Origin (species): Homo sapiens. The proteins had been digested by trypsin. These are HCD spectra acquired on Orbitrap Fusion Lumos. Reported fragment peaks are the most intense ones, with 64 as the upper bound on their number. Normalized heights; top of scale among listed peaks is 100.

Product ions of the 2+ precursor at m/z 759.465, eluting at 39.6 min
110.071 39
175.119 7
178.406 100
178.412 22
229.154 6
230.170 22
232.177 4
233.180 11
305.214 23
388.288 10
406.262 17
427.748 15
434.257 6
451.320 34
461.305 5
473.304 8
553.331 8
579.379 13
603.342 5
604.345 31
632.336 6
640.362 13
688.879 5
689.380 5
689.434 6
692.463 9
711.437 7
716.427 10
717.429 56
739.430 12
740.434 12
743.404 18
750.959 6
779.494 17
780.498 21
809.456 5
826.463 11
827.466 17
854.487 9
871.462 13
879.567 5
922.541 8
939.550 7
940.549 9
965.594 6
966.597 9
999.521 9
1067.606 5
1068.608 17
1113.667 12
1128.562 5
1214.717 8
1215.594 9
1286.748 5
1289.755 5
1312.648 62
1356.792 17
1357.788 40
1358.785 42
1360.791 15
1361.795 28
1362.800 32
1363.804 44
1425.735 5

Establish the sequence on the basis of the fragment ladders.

Precursor: m/z 759.465; charge: 2+; neutral mass: 1516.915 Da.

y fragments, read from the C-terminus, starting with one water and one proton (19.018):
y1 451.320: +432.302 = K(+304.21)
y2 579.379: +128.059 = Q
y3 692.463: +113.084 = L/I
y4 779.494: +87.031 = S
y6 965.594: +186.100 = possibly S + V (order not shown)
Between the last y ion and the whole peptide (MH+): 552.33 = possibly F + T, after taking off the terminal +304.21 (order not shown)

For the b series, read from the N-terminus and start from a proton (1.007):
b1 406.262: +405.255 = T with the terminal +304.21
b2 553.331: +147.069 = F
b3 640.362: +87.031 = S
b4 739.430: +99.068 = V
b5 826.463: +87.033 = S
b6 939.550: +113.087 = L/I
b7 1067.606: +128.056 = Q
MH+ minus water minus the last b ion: 432.31 = K(+304.21)

We match the spectrum to (+304.21)-TFSVSLQK(+304.21), calculated mass 1516.911 Da. Caveat: nothing in these steps tells L from I.

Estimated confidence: 99%
Explained peaks: 451.320 = y1; 579.379 = y2; 692.463 = y3; 779.494 = y4; 965.594 = y6; 406.262 = b1; 553.331 = b2; 640.362 = b3; 739.430 = b4; 826.463 = b5; 939.550 = b6; 1067.606 = b7; 711.437 = a4; 305.214 = intact tag